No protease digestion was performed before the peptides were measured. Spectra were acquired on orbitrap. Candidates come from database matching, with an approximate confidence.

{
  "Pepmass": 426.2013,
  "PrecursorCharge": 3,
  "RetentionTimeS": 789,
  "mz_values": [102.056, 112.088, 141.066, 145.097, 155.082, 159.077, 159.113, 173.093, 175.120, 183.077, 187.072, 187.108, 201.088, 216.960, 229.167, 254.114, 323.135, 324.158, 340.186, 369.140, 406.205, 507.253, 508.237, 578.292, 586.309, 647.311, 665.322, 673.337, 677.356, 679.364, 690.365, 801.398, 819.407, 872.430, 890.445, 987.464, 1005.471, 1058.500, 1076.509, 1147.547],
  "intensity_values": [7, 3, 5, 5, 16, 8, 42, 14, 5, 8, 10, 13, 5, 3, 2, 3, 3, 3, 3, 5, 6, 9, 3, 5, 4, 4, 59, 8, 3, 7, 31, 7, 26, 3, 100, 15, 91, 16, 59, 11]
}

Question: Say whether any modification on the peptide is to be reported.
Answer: No modifications to list.

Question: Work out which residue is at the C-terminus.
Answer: Arginine, symbol R.

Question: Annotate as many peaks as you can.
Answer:
- 175.120: y1 +R
- 690.365: y6
- 819.407: y7 +E
- 890.445: y8 +A
- 1005.471: y9 +D
- 1076.509: y10 +A
- 1147.547: y11 +A
- 201.088: b2 +EA
- 586.309: y5-NH3
- 673.337: y6-NH3
- 801.398: y7-H2O
- 872.430: y8-H2O
- 987.464: y9-H2O
- 1058.500: y10-H2O
- 183.077: b2-H2O
- 254.114: b3-H2O
- 369.140: b4-H2O
- 102.056: a1
- 173.093: a2
- 141.066: GT-H2O internal
- 159.077: GT internal
- 187.072: AD internal
- 112.088: immonium R-NH3

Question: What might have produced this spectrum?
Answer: EAADAESGTRNR - firm

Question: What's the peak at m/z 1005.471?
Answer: m/z 1005.471 is y9: the last 9 residues (DAESGTRNR), charge 1+.

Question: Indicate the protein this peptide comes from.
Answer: CDKN2A-interacting protein (CDKN2AIP, Q9NXV6), residues 59 to 70.

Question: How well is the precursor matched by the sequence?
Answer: Error in ppm: +1.3 (calculated m/z 426.2007).

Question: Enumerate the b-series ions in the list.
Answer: b2.